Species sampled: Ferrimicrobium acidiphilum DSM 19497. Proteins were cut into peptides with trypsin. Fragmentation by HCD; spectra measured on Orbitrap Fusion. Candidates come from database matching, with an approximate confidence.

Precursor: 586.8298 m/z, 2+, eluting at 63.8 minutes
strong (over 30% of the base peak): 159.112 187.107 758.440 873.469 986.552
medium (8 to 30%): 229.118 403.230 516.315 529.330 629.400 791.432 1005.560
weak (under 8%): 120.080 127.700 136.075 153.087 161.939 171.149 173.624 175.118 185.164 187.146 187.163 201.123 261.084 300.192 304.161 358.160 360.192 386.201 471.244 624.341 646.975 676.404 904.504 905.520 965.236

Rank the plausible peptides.
1. SVLDELLVER [secure, 99%]

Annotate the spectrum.
- y_1, 175.118
- y_2, 304.161
- y_3, 403.230
- y_4, 516.315
- y_5, 629.400
- y_6, 758.440
- y_7, 873.469
- y_8, 986.552
- b_2, 187.107
- b_3, 300.192
- y_3-NH3, 386.201
- a_2, 159.112
- int(LD-CO), 201.123
- int(LD), 229.118
- int(LDE), 358.160
- int(LDEL), 471.244

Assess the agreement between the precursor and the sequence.
The m/z should be 586.8297 in theory, so the error is +0.2 ppm.

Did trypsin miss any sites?
No, none.

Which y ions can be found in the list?
y1, y2, y3, y4, y5, y6, y7 and y8.